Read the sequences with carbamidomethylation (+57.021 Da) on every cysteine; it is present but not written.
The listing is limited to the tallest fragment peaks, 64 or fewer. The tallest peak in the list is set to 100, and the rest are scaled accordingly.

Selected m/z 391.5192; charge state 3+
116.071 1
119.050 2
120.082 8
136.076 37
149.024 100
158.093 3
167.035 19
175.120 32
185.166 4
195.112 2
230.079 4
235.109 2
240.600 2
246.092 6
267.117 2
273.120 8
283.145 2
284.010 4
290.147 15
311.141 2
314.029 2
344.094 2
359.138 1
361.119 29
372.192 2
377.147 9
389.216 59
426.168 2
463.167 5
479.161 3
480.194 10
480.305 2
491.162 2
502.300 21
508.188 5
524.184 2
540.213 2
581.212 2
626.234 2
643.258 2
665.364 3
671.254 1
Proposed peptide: MNDFYIVDR (confident)
Precursor error: +2.2 ppm
Bonds covered: 7 of 8
From protein: Anoctamin-6 (ANO6, Q4KMQ2)
Position in protein: 191-199
Precursor neutral mass: 1171.536 Da
Residues whose order the peaks leave open: M1-N2
Ion assignments: 175.12 = y1, 290.15 = y2, 389.22 = y3, 195.11 = y3²⁺, 502.30 = y4, 665.36 = y5, 246.09 = b2, 361.12 = b3, 508.19 = b4, 671.25 = b5, 158.09 = y1-NH3, 273.12 = y2-NH3, 372.19 = y3-NH3, 344.09 = b3-NH3, 491.16 = b4-NH3, 480.19 = a4, 643.26 = a5, 230.08 = int(ND), 283.15 = int(FY-CO), 311.14 = int(FY), 377.15 = int(NDF), 426.17 = int(DFY), 540.21 = int(NDFY), 120.08 = immonium F, 136.08 = immonium Y

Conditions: The sample was obtained from Homo sapiens. Protease used: trypsin. Which fragmentation method? HCD.